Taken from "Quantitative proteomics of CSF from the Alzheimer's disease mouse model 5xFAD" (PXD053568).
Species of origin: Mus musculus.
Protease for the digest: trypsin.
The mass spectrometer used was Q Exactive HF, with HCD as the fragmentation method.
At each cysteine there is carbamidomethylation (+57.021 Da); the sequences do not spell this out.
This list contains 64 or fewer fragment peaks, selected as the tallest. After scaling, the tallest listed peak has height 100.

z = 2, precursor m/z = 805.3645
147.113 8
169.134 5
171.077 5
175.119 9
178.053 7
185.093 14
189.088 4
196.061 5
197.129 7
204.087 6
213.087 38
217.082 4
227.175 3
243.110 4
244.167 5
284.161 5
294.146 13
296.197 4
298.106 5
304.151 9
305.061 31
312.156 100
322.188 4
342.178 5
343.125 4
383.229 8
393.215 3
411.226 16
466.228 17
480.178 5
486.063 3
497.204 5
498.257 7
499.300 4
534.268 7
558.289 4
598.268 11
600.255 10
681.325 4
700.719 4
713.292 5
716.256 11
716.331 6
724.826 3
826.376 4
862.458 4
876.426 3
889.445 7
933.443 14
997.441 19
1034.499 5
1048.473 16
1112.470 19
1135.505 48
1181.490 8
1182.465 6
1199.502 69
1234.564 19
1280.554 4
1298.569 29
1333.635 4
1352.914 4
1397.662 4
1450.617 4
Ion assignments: 175.119 is y1, 322.188 is y2, 598.268 is y4, 713.292 is y5, 826.376 is y6, 997.441 is y8, 1112.470 is y9, 1199.502 is y10, 600.255 is y10++, 1298.569 is y11, 213.087 is b2, 312.156 is b3, 411.226 is b4, 498.257 is b5, 534.268 is y4-CH4SO, 876.426 is y7-CH4SO, 933.443 is y8-CH4SO, 1048.473 is y9-CH4SO, 1135.505 is y10-CH4SO, 1181.490 is y10-H2O, 1182.465 is y10-NH3, 1280.554 is y11-H2O, 1333.635 is y12-CH4SO, 294.146 is b3-H2O, 393.215 is b4-H2O, 185.093 is a2, 284.161 is a3, 383.229 is a4, 169.134 is int(PV-CO), 197.129 is int(PV), 296.197 is int(PVV)
Possible identities: {"DPVVSN(+0.98)GNLDM(+15.99)EFR": "99%"}
Precursor error: +3.4 ppm
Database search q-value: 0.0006
Organism: Mus musculus
Measured neutral mass: 1608.714 Da
Order taken from the database: D1-P2, G7-N8, M11-E12